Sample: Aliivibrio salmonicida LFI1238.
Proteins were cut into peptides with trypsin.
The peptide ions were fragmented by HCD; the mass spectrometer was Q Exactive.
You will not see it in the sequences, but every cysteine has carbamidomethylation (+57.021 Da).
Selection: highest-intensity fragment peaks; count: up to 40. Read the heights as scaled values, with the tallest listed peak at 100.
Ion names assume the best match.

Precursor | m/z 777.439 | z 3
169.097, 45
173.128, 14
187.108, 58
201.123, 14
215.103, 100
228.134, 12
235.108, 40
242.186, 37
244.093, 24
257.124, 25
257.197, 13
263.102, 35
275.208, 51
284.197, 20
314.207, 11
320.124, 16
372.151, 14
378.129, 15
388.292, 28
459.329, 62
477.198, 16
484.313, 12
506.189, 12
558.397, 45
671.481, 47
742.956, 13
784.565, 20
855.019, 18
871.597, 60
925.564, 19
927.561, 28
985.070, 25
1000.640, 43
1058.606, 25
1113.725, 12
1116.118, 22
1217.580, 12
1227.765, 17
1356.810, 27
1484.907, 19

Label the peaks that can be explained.
275.208 y2, 388.292 y3, 459.329 y4, 558.397 y5, 671.481 y6, 784.565 y7, 871.597 y8, 1000.640 y9, 1113.725 y10, 1227.765 y11, 1356.810 y12, 1484.907 y13, 742.956 y13²⁺, 927.561 y17²⁺, 985.070 y18²⁺, 1058.606 y19²⁺, 1116.118 y20²⁺, 215.103 b2, 477.198 b4, 1217.580 b11, 257.197 y2-H2O, 855.019 y15-NH3²⁺, 187.108 a2, 173.128 internal SL-CO, 201.123 internal SL, 228.134 internal NL, 235.108 internal DF-CO, 242.186 internal LK, 244.093 internal EN, 257.124 internal GAQ, 263.102 internal DF, 284.197 internal LVA, 314.207 internal SLL, 320.124 internal FDG, 372.151 internal DGAQ, 378.129 internal DFD

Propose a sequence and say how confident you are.
VDFDGAQLKENLESLLVALKK
P(correct): 99%
Other contenders: none close